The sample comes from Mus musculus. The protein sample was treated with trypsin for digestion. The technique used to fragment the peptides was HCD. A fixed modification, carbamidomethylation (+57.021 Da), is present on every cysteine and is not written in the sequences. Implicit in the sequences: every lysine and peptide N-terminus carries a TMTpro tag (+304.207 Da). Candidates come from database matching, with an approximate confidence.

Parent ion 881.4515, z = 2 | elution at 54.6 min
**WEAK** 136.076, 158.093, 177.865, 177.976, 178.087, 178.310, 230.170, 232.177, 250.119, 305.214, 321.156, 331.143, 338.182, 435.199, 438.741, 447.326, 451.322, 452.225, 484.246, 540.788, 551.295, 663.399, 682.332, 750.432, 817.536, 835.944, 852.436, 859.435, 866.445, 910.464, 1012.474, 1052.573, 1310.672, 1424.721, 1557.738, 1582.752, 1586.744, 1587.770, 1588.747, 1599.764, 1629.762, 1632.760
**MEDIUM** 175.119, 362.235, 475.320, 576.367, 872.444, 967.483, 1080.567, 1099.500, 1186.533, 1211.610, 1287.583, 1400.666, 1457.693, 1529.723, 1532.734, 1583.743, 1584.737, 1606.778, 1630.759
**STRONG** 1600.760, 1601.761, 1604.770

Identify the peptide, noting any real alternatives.
GLTSSCGLMVNYR [99%]

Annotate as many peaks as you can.
ion	m/z
Imm-Y	136.076
y1-NH3	158.093
y1	175.119
whole tag	305.214
y2-NH3	321.156
internal CGL	331.143
y2	338.182
b1	362.235
y3-NH3	435.199
a2	447.326
y3	452.225
b2	475.320
y4	551.295
b3	576.367
b4	663.399
y5	682.332
b5	750.432
y7	852.436
prec-H2O++	872.444
b6	910.464
b7	967.483
y8	1012.474
a8	1052.573
b8	1080.567
y9	1099.500
y10	1186.533
b9	1211.610
y11	1287.583
b10	1310.672
y12	1400.666
b11	1424.721
b12	1587.770

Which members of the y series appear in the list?
y1, y2, y3, y4, y5, y7, y8, y9, y10, y11 and y12.

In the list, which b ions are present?
b1, b2, b3, b4, b5, b6, b7, b8, b9, b10, b11 and b12.